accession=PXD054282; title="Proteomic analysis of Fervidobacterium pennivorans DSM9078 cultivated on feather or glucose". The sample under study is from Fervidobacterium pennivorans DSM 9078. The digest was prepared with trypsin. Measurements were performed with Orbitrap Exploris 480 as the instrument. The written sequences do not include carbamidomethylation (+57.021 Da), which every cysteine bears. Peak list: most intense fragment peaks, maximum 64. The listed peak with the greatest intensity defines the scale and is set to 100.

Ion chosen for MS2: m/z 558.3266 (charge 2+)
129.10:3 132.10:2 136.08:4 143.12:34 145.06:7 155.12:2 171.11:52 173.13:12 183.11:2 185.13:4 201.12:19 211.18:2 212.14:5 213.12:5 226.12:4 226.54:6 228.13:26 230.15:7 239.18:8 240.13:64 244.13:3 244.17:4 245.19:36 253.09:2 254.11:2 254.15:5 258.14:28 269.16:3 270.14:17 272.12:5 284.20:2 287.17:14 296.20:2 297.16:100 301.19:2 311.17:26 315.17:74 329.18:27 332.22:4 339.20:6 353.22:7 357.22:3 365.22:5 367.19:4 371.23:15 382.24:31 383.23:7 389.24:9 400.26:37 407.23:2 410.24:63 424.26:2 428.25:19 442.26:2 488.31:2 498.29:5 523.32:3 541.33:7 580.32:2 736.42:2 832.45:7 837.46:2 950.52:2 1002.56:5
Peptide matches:
* IGIGGPITYPK 90%
Molecular formula: C53H86N12O14
Monoisotopic mass: 1114.6386 Da
Error: +0.0 ppm
Bonds covered: 5 of 10
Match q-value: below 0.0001
Taxon: Fervidobacterium pennivorans
Order not shown by the fragments: G4-T8, P10-K11
Assignments:
mz,ion
129.10,y1-H2O
136.08,imm. Y
143.12,a2
171.11,b2
244.17,y2
284.20,b3
407.23,y3
832.45,y8
1002.56,y10